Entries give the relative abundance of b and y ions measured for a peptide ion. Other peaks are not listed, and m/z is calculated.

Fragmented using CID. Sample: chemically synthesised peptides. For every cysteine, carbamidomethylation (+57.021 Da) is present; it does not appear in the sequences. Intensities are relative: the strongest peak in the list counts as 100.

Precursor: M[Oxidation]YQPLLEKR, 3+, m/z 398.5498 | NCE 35
[545.3406,9] y4+; [523.8033,32] y8++; [442.2716,23] y7++; [439.1646,5] b3+;
[432.2565,5] y3+; [378.2423,100] y6++; [329.7159,9] y5++; [311.1060,9] b2+;
[303.2139,5] y2+; [273.1739,14] y4++

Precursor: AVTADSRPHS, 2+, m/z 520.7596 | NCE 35
[870.4064,33] y8+; [769.3588,16] y7+; [701.3577,17] b7+; [698.3217,26] y6+;
[583.2947,28] y5+; [496.2627,5] y4+; [485.2411,8] y9++; [468.2383,32] b9++;
[458.2245,9] b5+; [435.7068,100] y8++; [385.1830,6] y7++; [349.6645,1] y6++;
[343.1976,2] b4+; [340.1616,8] y3+; [292.1510,2] y5++; [272.1605,6] b3+;
[171.1128,5] b2+

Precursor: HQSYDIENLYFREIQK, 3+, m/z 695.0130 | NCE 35
[1210.6578,2] y9+; [1100.5007,3] b9+; [1096.6150,1] y8+; [987.4166,7] b8+;
[983.5309,7] y7+; [973.4863,49] y15++; [968.9630,12] b15++; [909.4570,100] y14++;
[904.9338,12] b14++; [873.3737,6] b7+; [865.9410,9] y13++; [848.3917,10] b13++;
[820.4676,7] y6+; [784.4094,5] y12++; [744.3311,3] b6+; [726.8959,13] y11++;
[673.3992,1] y5+; [670.3539,4] y10++; [632.2856,3] b10++; [631.2471,9] b5+;
[605.8326,10] y9++; [550.7540,3] b9++; [548.8111,2] y8++; [517.2980,1] y4+;
[494.2120,1] b8++; [492.2691,3] y7++; [388.2554,2] y3+; [275.1714,1] y2+;
[266.1248,6] b2+; [258.6137,2] b4++

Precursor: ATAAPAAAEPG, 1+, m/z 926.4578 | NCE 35
[851.4258,6] b10+; [754.3730,100] y9+; [683.3359,7] y8+; [625.3304,8] b8+;
[612.2988,12] y7+; [554.2933,5] b7+; [515.2460,3] y6+; [483.2562,2] b6+

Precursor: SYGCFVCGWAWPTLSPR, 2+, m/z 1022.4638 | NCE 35
[1772.7560,8] b15+; [1685.7239,17] b14+; [1576.7729,4] y13+; [1572.6399,1] b13+;
[1471.5922,2] b12+; [1429.7045,10] y12+; [1374.5394,50] b11+; [1330.6361,27] y11+;
[1188.4601,18] b10+; [1170.6055,29] y10+; [1117.4230,10] b9+; [1113.5840,7] y9+;
[978.9478,6] y16++; [931.3437,4] b8+; [927.5047,31] y8+; [897.4161,7] y15++;
[874.3222,4] b7+; [868.9055,2] y14++; [856.4676,47] y7+; [788.8901,3] y13++;
[715.3559,3] y12++; [714.2916,5] b6+; [670.3882,100] y6+; [615.2231,3] b5+;
[573.3355,3] y5+; [472.2878,2] y4+; [468.1548,1] b4+; [359.2037,12] y3+

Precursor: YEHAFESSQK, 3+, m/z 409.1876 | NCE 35
[796.3835,2] y7+; [777.3203,8] b6+; [725.3464,3] y6+; [648.2776,16] b5+;
[578.2780,36] y5+; [540.2251,3] b9++; [531.7462,19] y9++; [501.2092,10] b4+;
[476.1958,4] b8++; [467.2249,11] y8++; [449.2354,100] y4+; [432.6798,9] b7++;
[430.1721,8] b3+; [398.6954,4] y7++; [389.1638,40] b6++; [363.1768,12] y6++;
[362.2034,23] y3+; [324.6425,18] b5++; [293.1132,6] b2+; [289.6426,3] y5++;
[275.1714,4] y2+; [251.1082,2] b4++; [225.1214,9] y4++; [181.6053,1] y3++;
[147.1128,9] y1+

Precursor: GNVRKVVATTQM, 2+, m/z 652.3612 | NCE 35
[1033.5823,2] y9+; [1026.6055,43] b10+; [925.5578,58] b9+; [877.4811,8] y8+;
[824.5101,88] b8+; [753.4730,100] b7+; [749.3862,3] y7+; [654.4045,2] b6+;
[623.8505,23] y11++; [577.8356,91] b11++; [566.8290,6] y10++; [555.3362,39] b5+;
[551.2494,62] y5+; [517.2948,3] y9++; [513.8063,24] b10++; [480.2122,16] y4+;
[463.2825,8] b9++; [439.2442,3] y8++; [427.2412,14] b4+; [412.7587,2] b8++;
[379.1646,19] y3+; [377.2401,2] b7++; [327.7059,2] b6++; [278.1169,16] y2+;
[271.1401,1] b3+

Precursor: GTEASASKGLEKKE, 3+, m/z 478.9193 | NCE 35
[703.3985,3] y6+; [646.3770,5] y5+; [644.3488,11] b13++; [638.8408,83] y12++;
[604.2573,6] b7+; [580.3013,5] b12++; [574.3195,100] y11++; [538.8010,43] y10++;
[533.2930,8] y4+; [517.2253,5] b6+; [516.2538,3] b11++; [495.2849,16] y9++;
[459.7664,35] y8++; [451.7325,8] b10++; [446.1881,10] b5+; [416.2504,6] y7++;
[404.2504,5] y3+; [366.6798,2] b8++; [359.1561,3] b4+; [352.2029,3] y6++;
[288.1190,3] b3+; [276.1554,3] y2+; [159.0764,6] b2+; [148.0604,3] y1+

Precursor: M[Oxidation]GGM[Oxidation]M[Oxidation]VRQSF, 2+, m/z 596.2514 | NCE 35
[1044.4601,4] y9+; [1026.4165,3] b9+; [987.4387,7] y8+; [939.3845,7] b8+;
[930.4172,13] y7+; [811.3259,33] b7+; [783.3818,13] y6+; [655.2248,31] b6+;
[636.3464,15] y5+; [556.1564,12] b5+; [537.2780,87] y4+; [522.7337,29] y9++;
[513.7119,100] b9++; [494.2230,4] y8++; [470.1959,32] b8++; [465.7122,7] y7++;
[409.1210,9] b4+; [406.1666,11] b7++; [392.1945,5] y6++; [381.1768,9] y3+;
[262.0856,1] b3+; [253.1183,16] y2+; [205.0641,4] b2+

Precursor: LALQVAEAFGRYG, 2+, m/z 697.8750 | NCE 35
[1210.6215,2] y11+; [1156.6473,41] b11+; [1097.5375,6] y10+; [1000.5462,7] b10+;
[969.4789,17] y9+; [943.5247,22] b9+; [870.4105,39] y8+; [799.3734,19] y7+;
[796.4564,16] b8+; [725.4192,8] b7+; [670.3307,21] y6+; [660.3589,43] b12++;
[605.8144,9] y11++; [599.2936,27] y5+; [596.3766,13] b6+; [578.8273,100] b11++;
[549.2723,1] y10++; [525.3395,13] b5+; [452.2252,37] y4+; [426.2711,5] b4+;
[395.2037,13] y3+; [298.2125,1] b3+; [239.1026,9] y2+

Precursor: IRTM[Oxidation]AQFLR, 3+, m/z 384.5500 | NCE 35
[717.3712,4] b6+; [634.3671,7] y5+; [589.3126,11] b5+; [563.3300,21] y4+;
[519.7793,11] y8++; [518.2755,15] b4+; [489.2655,2] b8++; [441.7287,18] y7++;
[435.2714,100] y3+; [432.7234,9] b7++; [371.2401,5] b3+; [359.1892,70] b6++;
[317.6872,7] y5++; [295.1600,27] b5++; [288.2030,19] y2+; [282.1686,8] y4++;
[270.1924,12] b2+; [259.6414,16] b4++; [218.1394,8] y3++; [175.1190,6] y1+;
[135.5999,2] b2++

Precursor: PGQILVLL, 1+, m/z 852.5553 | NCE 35
[721.4607,100] b7+; [608.3766,82] b6+; [509.3082,31] b5+; [396.2242,14] b4+;
[283.1401,11] b3+